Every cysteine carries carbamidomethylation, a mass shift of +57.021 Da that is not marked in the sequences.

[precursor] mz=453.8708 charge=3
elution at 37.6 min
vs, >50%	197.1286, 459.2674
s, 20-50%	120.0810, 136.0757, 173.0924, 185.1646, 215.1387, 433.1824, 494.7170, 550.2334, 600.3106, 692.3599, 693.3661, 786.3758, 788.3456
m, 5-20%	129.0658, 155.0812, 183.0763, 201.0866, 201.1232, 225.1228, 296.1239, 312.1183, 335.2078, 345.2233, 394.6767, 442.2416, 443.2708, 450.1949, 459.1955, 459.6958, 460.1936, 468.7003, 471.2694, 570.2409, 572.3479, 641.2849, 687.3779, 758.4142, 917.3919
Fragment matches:
120.08: imm. F
136.08: imm. Y
215.14: a2
225.12: b2-H2O
296.12: y2
394.68: y6 2+
433.18: y3
450.19: y7-H2O 2+
459.20: y7 2+
459.70: y7 2+ isotope
460.19: y7 2+ 2nd isotope
494.72: y8 2+
550.23: y9-H2O 2+
570.24: y4
788.35: y6
917.39: y7
Best match: ELEAEFAHHNY
Confidence: 99%
Modifications: none; Chemical formula: C61H82N16O20; Calculated monoisotopic mass: 1358.5891 Da; Precursor error: +1.1 ppm; Stretches of unproven order: E1-E3, F6-A7, N10-Y11

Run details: The sample was prepared from Homo sapiens. Fragmented by HCD.